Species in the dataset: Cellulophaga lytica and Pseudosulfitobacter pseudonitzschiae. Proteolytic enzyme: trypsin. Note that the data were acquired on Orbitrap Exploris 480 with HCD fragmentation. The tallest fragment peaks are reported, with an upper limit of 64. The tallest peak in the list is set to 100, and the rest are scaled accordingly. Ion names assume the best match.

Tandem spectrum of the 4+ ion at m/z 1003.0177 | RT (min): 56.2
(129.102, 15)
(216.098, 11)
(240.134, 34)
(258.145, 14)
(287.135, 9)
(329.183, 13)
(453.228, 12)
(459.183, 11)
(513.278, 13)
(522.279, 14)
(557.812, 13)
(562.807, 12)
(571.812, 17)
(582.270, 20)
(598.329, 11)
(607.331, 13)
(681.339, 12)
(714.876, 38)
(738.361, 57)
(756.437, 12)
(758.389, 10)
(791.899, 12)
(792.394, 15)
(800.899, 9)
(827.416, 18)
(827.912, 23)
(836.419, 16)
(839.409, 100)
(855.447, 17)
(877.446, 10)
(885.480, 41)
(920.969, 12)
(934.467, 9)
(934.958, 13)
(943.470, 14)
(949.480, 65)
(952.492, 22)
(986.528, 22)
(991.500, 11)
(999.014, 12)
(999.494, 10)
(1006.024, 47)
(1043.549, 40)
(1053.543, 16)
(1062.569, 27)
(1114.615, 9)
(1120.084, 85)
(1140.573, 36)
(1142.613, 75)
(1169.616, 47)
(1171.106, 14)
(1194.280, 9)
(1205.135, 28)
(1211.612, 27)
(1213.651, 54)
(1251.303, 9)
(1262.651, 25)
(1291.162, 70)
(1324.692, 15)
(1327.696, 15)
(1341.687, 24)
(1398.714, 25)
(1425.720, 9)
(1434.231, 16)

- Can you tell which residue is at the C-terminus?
  R, that is, arginine.

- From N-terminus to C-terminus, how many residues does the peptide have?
  Number of residues: 40.

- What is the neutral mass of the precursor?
  4008.042 Da, from (m/z − 1.00728) × 4.

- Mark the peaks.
  int. NT 216.098
b3-H2O+ 240.134
b3+ 258.145
int. ANT 287.135
b4+ 329.183
y3+ 453.228
b11-H2O++ 513.278
b11++ 522.279
b12-H2O++ 562.807
b12++ 571.812
y4+ 582.270
b13-H2O++ 598.329
b13++ 607.331
y5+ 681.339
b15++ 714.876
y6+ 738.361
b8+ 756.437
b17-H2O++ 791.899
b17-NH3++ 792.394
b17++ 800.899
b18-H2O++ 827.416
b18-NH3++ 827.912
b18++ 836.419
y7+ 839.409
y16++ 855.447
b19-NH3++ 877.446
b9+ 885.480
y17++ 920.969
b20-NH3++ 934.958
b20++ 943.470
y18++ 949.480
y8+ 952.492
b10+ 986.528
b21-NH3++ 991.500
y19++ 1006.024
b11+ 1043.549
y9+ 1053.543
y20++ 1062.569
a12+ 1114.615
y21++ 1120.084
y10+ 1140.573
b12+ 1142.613
y22++ 1169.616
y23++ 1205.135
y11+ 1211.612
b13+ 1213.651
y37+++ 1251.303
y24++ 1262.651
y25++ 1291.162
y12+ 1324.692
b14+ 1327.696
y26++ 1341.687
y27++ 1398.714
y28-NH3++ 1425.720
y28++ 1434.231

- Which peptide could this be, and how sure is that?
  GTVATGRIETGVANTGDAVDIIGMGAEKLASTITGVEMFR (confidence 99%)

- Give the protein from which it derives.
  Elongation factor Tu (tuf, F0RA37, Cellulophaga lytica), residues 225 to 264.